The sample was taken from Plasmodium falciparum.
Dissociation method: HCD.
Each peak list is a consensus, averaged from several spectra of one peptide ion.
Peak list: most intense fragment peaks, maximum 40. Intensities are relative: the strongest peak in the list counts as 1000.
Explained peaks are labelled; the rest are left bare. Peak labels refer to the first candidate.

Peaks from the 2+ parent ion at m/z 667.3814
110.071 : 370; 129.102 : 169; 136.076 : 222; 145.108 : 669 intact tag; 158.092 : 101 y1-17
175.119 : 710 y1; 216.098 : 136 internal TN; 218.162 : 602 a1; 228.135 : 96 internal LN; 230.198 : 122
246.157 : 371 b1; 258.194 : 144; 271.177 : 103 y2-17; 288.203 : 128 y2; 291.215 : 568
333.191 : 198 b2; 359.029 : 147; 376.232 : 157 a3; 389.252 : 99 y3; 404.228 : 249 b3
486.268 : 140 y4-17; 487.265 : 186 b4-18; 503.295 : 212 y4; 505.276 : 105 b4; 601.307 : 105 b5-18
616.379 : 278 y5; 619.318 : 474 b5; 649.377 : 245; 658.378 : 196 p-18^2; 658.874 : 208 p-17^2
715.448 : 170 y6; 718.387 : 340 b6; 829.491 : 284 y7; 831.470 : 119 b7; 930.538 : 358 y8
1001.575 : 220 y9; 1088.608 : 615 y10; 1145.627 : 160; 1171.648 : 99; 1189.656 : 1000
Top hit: [+144.1021]-TSATNVLNTIR
Probability correct: 99%
Runners-up: none in contention
Modified residues: an iTRAQ 4-plex tag on the N-terminus | Calculated monoisotopic mass: 1332.7483 Da | Share of listed intensity explained: 70% | Cleavages seen: 10 of 10 | Order not shown by the fragments: none